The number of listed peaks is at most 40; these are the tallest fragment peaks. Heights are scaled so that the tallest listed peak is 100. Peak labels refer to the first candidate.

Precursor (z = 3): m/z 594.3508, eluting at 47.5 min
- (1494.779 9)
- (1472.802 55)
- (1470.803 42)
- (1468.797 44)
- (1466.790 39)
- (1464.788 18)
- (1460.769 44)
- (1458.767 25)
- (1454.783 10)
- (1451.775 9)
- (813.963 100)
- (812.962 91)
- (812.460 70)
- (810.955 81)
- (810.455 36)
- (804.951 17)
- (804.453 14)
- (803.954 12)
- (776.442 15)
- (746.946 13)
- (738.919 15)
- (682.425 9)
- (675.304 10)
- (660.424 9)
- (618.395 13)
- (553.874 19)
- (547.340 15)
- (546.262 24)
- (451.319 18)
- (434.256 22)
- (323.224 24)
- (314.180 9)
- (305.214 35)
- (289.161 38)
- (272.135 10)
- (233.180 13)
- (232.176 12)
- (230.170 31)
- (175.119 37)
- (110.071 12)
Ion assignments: [(175.119, "y1"), (289.161, "y2"), (546.262, "y4"), (434.256, "b1"), (547.340, "b2"), (660.424, "b3"), (618.395, "b5²⁺"), (682.425, "b6²⁺"), (746.946, "b7²⁺"), (272.135, "y2-NH3"), (305.214, "intact tag")]
Plausible peptides:
- (tmtpro)-EILK(tmtpro)E(me)QENR | favoured

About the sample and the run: Organism(s): Homo sapiens. The peptides come from proteins digested with trypsin. MS instrument: Orbitrap Exploris 480 | fragmentation: HCD.